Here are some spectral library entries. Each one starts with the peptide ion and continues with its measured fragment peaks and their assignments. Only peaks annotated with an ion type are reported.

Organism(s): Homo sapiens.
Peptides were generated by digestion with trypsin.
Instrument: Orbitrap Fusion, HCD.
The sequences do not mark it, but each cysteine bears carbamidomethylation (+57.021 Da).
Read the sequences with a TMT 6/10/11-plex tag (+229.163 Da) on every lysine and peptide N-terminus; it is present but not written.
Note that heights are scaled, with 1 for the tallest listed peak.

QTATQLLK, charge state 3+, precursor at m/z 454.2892
101.071, 0.098 imm Q / 212.103, 0.044 int(TQ-H2O)
230.113, 0.178 int(TQ) / 230.170, 0.169 whole tag
245.184, 0.030 y2++ / 330.234, 0.019 a1
358.229, 0.109 b1 / 359.250, 0.014 y1-NH3
376.275, 1.000 y1 / 431.282, 0.023 a2
441.265, 0.049 b2-H2O / 459.276, 0.282 b2
489.360, 0.921 y2 / 502.320, 0.050 y7++
512.303, 0.034 b3-H2O / 530.314, 0.375 b3
602.444, 0.339 y3 / 603.367, 0.029 a4
613.351, 0.240 b4-H2O / 631.362, 0.203 b4
713.476, 0.084 y4-NH3 / 730.503, 0.036 y4
731.426, 0.082 a5 / 741.410, 0.088 b5-H2O
759.420, 0.426 b5 / 844.510, 0.018 a6
872.504, 0.065 b6
Match confidence: very high

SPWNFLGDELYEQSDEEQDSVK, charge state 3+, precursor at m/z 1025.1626
101.071, 0.038 imm Q / 102.055, 0.051 imm E
120.081, 0.210 imm F / 136.076, 0.325 imm Y
173.055, 0.072 int(GD) / 203.066, 0.040 int(SD)
216.097, 0.055 int(QS) / 230.170, 0.222 whole tag
240.098, 0.140 int(EQ-H2O) / 245.076, 0.119 int(DE)
258.108, 0.066 int(EQ) / 265.118, 0.065 int(YE-CO)
286.139, 0.059 int(LGD) / 289.207, 0.043 a1
293.113, 0.123 int(YE) / 302.098, 0.128 int(GDE)
314.098, 0.039 int(SDE-H2O) / 317.201, 0.201 b1
332.108, 0.037 int(SDE) / 376.275, 1.000 y1
415.181, 0.067 int(LGDE) / 421.172, 0.044 int(YEQ)
460.167, 0.040 int(EQSD) / 461.151, 0.037 int(SDEE)
475.343, 0.283 y2 / 562.377, 0.622 y3
600.335, 0.141 b3 / 659.396, 0.045 y4-H2O
677.403, 0.515 y4 / 714.377, 0.492 b4
788.437, 0.098 y5-NH3 / 805.463, 0.364 y5
833.451, 0.108 a5 / 861.446, 0.745 b5
916.498, 0.081 y6-H2O / 934.505, 0.287 y6
946.533, 0.072 a6 / 974.529, 0.605 b6
1031.553, 0.164 b7 / 1045.540, 0.110 y7-H2O
1063.549, 0.240 y7 / 1146.578, 0.351 b8
1160.562, 0.061 y8-H2O / 1178.574, 0.296 y8
1258.604, 0.048 b9-NH3 / 1265.605, 0.523 y9
1275.621, 0.682 b9 / 1360.706, 0.083 a10
1371.686, 0.061 b10-NH3 / 1375.657, 0.045 y10-H2O
1376.634, 0.117 y10-NH3 / 1388.702, 0.432 b10
1393.670, 0.142 y10 / 1504.697, 0.060 y11-H2O
1522.709, 0.176 y11 / 1551.767, 0.217 b11
1680.807, 0.146 b12 / 1685.767, 0.083 y12
Match confidence: very high

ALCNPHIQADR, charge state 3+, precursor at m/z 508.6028
110.071, 0.488 imm H / 112.087, 0.058 imm R-NH3
133.043, 0.073 imm C(cam) / 158.092, 0.069 y1-NH3
175.119, 0.423 y1 / 207.124, 0.148 int(PH-CO)
230.170, 0.274 whole tag / 235.119, 0.152 int(PH)
273.212, 0.101 a1 / 301.210, 0.110 b1
361.183, 0.081 y3 / 370.196, 0.158 y6++
414.291, 0.238 b2 / 418.722, 0.203 y7++
453.229, 0.173 b6-NH3++ / 461.742, 0.207 b6++
471.230, 0.057 y4-H2O / 472.211, 0.043 y4-NH3
489.241, 0.496 y4 / 502.928, 0.129 p-NH3+++
518.284, 0.060 b7++ / 546.328, 0.056 a3
574.322, 0.358 b3 / 582.314, 0.052 b8++
602.326, 0.959 y5 / 660.370, 0.152 a4
675.345, 0.051 b10++ / 688.365, 1.000 b4
739.386, 0.344 y6 / 785.419, 0.033 b5
836.438, 0.240 y7 / 950.481, 0.042 y8
Match confidence: very high

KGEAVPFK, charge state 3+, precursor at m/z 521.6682
217.134, 0.031 int(PF-CO) / 230.170, 0.141 whole tag
245.128, 0.012 int(PF) / 294.218, 0.033 b1++
310.702, 0.206 y3++ / 322.729, 0.019 b2++
376.276, 0.205 y1 / 387.250, 0.317 b3++
422.769, 0.592 b4++ / 472.303, 0.692 b5++
515.665, 0.029 p-H2O+++ / 587.429, 0.016 b1
594.365, 0.034 b7++ / 602.385, 0.013 y3-H2O
603.369, 0.022 y3-NH3 / 620.398, 1.000 y3
702.434, 0.022 y4-NH3 / 719.469, 0.072 y4
773.495, 0.051 b3 / 790.503, 0.060 y5
816.539, 0.024 a4 / 844.531, 0.134 b4
915.605, 0.057 a5 / 943.599, 0.194 b5
976.571, 0.028 y7
Match confidence: very high

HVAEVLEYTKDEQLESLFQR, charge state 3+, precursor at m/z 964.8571
110.071, 0.107 imm H / 120.081, 0.088 imm F
175.119, 0.437 y1 / 230.170, 1.000 whole tag
286.151, 0.096 y2-NH3 / 339.234, 0.182 a1
367.229, 0.814 b1 / 383.227, 0.084 b5++
438.303, 0.092 a2 / 450.247, 0.091 y3
466.297, 0.496 b2 / 537.335, 0.218 b3
650.363, 0.302 y5 / 666.379, 0.380 b4
765.450, 0.281 b5 / 779.404, 0.160 y6
811.442, 0.101 y11++ / 814.974, 0.149 b10++
861.966, 0.127 y12++ / 872.490, 0.402 b11++
878.527, 0.205 b6 / 892.489, 0.134 y7
937.010, 0.182 b12++ / 943.500, 0.282 y13++
958.855, 0.276 p-H2O+++ / 959.186, 0.550 p-NH3+++
1001.042, 0.193 b13++ / 1007.574, 0.250 b7
1008.020, 0.090 y14++ / 1020.551, 0.194 y8
1057.581, 0.117 b14++ / 1064.557, 0.163 y15++
1114.090, 0.143 y16++ / 1114.593, 0.244 y16++ isotope
1122.103, 0.256 b15++ / 1149.591, 0.517 y9
1156.614, 0.140 b16-H2O++ / 1165.625, 0.125 b16++
1166.120, 0.209 b16++ isotope / 1178.613, 0.179 y17++
1213.653, 0.114 b17-NH3++ / 1214.137, 0.640 y18++
1222.160, 0.122 b17++ / 1263.669, 0.638 y19++
1722.920, 0.082 y12
Match confidence: very high